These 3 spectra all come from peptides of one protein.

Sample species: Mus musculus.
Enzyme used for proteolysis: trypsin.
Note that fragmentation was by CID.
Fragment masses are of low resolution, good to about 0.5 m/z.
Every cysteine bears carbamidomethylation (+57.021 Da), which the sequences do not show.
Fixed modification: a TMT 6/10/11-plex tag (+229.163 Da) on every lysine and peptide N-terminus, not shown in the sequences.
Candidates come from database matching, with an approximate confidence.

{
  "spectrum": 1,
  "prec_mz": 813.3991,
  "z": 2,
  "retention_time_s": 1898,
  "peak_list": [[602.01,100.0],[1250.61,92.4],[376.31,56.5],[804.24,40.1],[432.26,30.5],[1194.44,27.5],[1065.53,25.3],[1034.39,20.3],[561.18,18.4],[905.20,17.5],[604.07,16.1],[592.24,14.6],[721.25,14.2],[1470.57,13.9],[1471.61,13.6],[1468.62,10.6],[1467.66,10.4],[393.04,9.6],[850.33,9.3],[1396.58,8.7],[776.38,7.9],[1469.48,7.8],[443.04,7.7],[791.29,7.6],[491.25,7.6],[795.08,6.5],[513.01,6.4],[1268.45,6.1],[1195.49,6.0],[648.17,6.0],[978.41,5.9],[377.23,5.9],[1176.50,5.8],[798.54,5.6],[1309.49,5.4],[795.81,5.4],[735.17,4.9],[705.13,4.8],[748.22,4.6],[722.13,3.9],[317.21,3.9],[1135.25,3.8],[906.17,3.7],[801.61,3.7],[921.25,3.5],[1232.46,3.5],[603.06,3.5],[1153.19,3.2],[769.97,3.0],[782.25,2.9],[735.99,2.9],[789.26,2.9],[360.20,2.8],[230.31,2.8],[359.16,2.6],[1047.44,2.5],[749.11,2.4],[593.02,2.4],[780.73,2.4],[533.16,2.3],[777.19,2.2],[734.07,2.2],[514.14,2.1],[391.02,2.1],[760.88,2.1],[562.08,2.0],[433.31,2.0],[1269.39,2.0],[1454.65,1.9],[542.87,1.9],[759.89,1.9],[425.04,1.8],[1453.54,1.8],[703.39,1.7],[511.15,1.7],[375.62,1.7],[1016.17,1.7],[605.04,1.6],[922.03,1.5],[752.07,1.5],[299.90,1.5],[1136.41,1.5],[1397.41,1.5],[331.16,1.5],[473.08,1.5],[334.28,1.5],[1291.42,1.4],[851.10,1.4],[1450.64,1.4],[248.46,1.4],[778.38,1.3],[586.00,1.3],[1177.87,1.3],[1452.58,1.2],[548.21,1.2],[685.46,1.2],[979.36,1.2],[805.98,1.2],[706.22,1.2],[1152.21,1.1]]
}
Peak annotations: 376.31 y(1), 491.25 y(2), 592.24 y(3), 721.25 y(4), 850.33 y(5), 978.41 y(7), 1065.53 y(8), 1194.44 y(9), 1309.49 y(10), 317.21 b(1), 432.26 b(2), 561.18 b(3), 648.17 b(4), 705.13 b(5), 776.38 b(6), 905.20 b(7), 1034.39 b(8), 1135.25 b(9), 1250.61 b(10), 359.16 y(1)-NH3, 1047.44 y(8)-H2O, 1176.50 y(9)-H2O, 1232.46 b(10)-H2O, 804.24 precursor-H2O^2, 377.23 y(1) 13C, 433.31 b(2) 13C, 562.08 b(3) 13C, 706.22 b(5) 13C, 722.13 y(4) 13C, 777.19 b(6) 13C, 906.17 b(7) 13C, 979.36 y(7) 13C, 1136.41 b(9) 13C, 1195.49 y(9) 13C
Peptide call: SDESGAEETDK
Probability: 0.99

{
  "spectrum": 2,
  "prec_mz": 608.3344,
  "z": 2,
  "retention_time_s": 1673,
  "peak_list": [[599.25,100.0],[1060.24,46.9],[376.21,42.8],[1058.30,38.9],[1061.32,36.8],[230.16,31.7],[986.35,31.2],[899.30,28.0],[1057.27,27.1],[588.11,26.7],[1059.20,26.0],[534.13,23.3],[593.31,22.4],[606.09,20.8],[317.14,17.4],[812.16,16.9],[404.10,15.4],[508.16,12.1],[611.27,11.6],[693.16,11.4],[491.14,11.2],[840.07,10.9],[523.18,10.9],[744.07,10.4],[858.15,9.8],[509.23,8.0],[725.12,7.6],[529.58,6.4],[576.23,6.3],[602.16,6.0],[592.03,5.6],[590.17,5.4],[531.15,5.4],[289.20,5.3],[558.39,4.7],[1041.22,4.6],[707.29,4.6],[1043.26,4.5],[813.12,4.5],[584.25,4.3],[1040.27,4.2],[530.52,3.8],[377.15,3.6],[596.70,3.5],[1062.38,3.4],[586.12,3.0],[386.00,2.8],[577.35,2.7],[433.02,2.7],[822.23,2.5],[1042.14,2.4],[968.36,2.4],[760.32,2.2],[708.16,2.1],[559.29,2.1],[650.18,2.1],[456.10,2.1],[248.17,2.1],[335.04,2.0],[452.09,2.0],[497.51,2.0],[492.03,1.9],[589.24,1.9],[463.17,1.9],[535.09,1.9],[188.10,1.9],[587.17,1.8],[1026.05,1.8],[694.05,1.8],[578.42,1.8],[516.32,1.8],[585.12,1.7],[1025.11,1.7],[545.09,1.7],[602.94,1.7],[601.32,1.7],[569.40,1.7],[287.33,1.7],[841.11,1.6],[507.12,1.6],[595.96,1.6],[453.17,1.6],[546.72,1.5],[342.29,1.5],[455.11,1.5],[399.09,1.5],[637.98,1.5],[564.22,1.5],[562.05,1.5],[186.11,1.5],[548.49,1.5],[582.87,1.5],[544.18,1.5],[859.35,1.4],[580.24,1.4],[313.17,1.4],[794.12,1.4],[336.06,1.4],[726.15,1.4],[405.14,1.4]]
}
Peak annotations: 376.21 y(1), 523.18 y(2), 899.30 y(6), 317.14 b(1), 404.10 b(2), 491.14 b(3), 606.09 b(4), 693.16 b(5), 707.29 y(4)-H2O, 386.00 b(2)-H2O, 588.11 b(4)-H2O, 822.23 b(6)-H2O, 289.20 a(1), 812.16 y(5) or a(6), 599.25 precursor-H2O^2, 377.15 y(1) 13C, 405.14 b(2) 13C, 492.03 b(3) 13C, 589.24 b(4)-H2O 13C, 694.05 b(5) 13C
Peptide call: SSSDSFK
Probability: 0.95

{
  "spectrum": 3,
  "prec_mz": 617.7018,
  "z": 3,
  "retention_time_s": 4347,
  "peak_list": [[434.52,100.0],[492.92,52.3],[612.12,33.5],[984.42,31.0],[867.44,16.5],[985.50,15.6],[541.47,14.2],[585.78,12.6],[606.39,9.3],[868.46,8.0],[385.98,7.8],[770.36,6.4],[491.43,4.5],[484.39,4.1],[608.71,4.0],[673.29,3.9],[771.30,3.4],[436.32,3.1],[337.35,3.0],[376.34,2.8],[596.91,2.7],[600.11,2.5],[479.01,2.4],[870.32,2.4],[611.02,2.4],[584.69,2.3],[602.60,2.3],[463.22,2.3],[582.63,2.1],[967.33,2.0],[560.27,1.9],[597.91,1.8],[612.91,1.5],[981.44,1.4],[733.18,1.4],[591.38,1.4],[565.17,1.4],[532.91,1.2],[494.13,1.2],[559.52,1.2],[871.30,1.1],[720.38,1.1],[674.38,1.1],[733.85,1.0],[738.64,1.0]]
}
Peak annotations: 463.22 y(2), 337.35 y(4)^2, 770.36 y(5), 867.44 y(6), 434.52 y(6)^2, 981.44 y(7), 491.43 y(7)^2, 870.32 b(5), 984.42 b(6), 492.92 b(6)^2, 541.47 b(7)^2, 771.30 y(5) 13C, 868.46 y(6) 13C, 871.30 b(5) 13C, 985.50 b(6) 13C
Peptide call: LYINHNPPPLSK
Probability: 0.99

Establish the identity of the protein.
THO complex subunit 2 (Thoc2, B1AZI6).